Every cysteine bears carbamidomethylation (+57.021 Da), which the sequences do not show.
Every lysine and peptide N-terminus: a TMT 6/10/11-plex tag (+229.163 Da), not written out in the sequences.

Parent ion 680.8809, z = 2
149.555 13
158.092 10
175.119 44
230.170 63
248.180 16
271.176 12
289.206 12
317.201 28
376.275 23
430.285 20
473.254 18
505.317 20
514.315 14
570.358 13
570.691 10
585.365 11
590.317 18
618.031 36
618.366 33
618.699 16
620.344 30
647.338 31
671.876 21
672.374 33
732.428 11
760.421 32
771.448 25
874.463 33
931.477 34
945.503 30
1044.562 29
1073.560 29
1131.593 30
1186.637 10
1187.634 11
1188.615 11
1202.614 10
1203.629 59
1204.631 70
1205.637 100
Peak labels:
- y1-NH3, 158.092
- y1, 175.119
- cleaved tag, 230.170
- y2-NH3, 271.176
- a1, 289.206
- b1, 317.201
- b2, 430.285
- b3, 590.317
- b4, 647.338
- p-H2O^2, 671.876
- p-NH3^2, 672.374
- a5, 732.428
- b5, 760.421
- y7, 771.448
- b6, 874.463
- y8, 931.477
- b7, 945.503
- y9, 1044.562
- b8, 1073.560
- b9, 1186.637
- b9 M+1, 1187.634
Possible peptides: {"SLCGLNAQLR": "99%"}
PTMs: only the fixed ones
Chemical formula: C54[13C]4H102N17[15N]O17S
Monoisotopic mass: 1359.7496 Da
Intensity explained: 50%
Cleavages seen: 9 of 9
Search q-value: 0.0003
Protein match: Fatty acid synthase subunit beta (CTHT_0037750, G0S867)
Position in protein: 397-406
Protein's organism: Chaetomium thermophilum
Measured neutral mass: 1359.747 Da
Residues whose order the peaks leave open: none

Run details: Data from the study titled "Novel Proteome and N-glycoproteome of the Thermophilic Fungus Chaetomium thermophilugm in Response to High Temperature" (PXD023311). Sampled organism(s): Thermochaetoides thermophila. The sample: strain: CGMCC 3.17990; material: mycelium; medium: CCM medium; time: 3 days growth; temperature: 30, 50 and 55 °C mixed in one TMT set; fraction: 8. Protease for the digest: trypsin. The peptide ions were fragmented by HCD; the mass spectrometer was Q Exactive Plus.